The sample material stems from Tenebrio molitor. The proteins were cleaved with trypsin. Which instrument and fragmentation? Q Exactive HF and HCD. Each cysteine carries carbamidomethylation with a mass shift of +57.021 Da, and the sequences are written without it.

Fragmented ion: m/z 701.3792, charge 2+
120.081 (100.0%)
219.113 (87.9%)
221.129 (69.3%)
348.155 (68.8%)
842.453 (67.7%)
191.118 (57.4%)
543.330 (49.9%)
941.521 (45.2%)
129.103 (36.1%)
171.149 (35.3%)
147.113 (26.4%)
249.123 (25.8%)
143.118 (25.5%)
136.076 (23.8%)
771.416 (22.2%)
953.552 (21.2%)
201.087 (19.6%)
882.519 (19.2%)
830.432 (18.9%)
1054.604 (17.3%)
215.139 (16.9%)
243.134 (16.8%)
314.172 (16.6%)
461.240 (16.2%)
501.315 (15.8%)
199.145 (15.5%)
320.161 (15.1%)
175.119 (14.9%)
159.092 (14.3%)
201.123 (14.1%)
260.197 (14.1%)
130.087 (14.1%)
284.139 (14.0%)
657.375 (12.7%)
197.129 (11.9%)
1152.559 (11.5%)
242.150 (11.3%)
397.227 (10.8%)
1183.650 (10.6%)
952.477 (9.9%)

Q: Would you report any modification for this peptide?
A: No, there is none to report.

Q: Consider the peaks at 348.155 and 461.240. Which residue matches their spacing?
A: Taking the difference yields 113.085, in agreement with leucine or isoleucine (L/I), residue mass 113.084.

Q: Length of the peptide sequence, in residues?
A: Residues: 12.

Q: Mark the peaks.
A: 147.113 -> y1 +K | 260.197 -> y2 +L | 543.330 -> y4 +PW | 657.375 -> y5 +N | 771.416 -> y6 +N | 842.453 -> y7 +A | 941.521 -> y8 +V | 1054.604 -> y9 +L | 1183.650 -> y10 +E | 219.113 -> b2 +FA | 348.155 -> b3 +E | 461.240 -> b4 +L | 129.103 -> y1-H2O | 130.087 -> y1-NH3 | 191.118 -> a2 | 320.161 -> a3 | 201.087 -> int. AE | 215.139 -> int. EL-CO | 243.134 -> int. EL | 284.139 -> int. PW | 314.172 -> int. AEL | 120.081 -> imm. F | 159.092 -> imm. W

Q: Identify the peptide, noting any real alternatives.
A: FAELVANNPWLK (prob. 0.99)

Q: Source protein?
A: ATP citrate synthase (GEV33_010845, A0A8J6H4Z7), residues 205 to 216.